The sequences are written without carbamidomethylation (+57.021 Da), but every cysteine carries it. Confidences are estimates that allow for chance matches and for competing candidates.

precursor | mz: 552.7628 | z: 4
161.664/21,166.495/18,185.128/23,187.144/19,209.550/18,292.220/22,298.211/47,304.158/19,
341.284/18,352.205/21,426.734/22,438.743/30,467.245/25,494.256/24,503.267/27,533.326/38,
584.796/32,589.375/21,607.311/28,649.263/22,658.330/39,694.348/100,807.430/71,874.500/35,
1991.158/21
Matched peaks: 607.311 y5; 304.158 y5++; 438.743 y8++ +GVI; 503.267 y9++ +E; 584.796 y10++ +Y; 658.330 y11++ +F; 494.256 y9-H2O++
Proposed sequence: AGQMVDYQFYEGVIHSHAR (very likely, 90%)
Formula: C98H142N28O29S
Theoretical neutral mass: 2207.0218 Da
Intensity explained: 26%
Cleavages seen: 5 of 18
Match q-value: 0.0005
Neutral mass: 2207.022 Da
Order not shown by the fragments: A1-Q8, G12-I14, H15-R19

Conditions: Digestion: trypsin. The peptide ions were fragmented by HCD; the mass spectrometer was Orbitrap Fusion Lumos.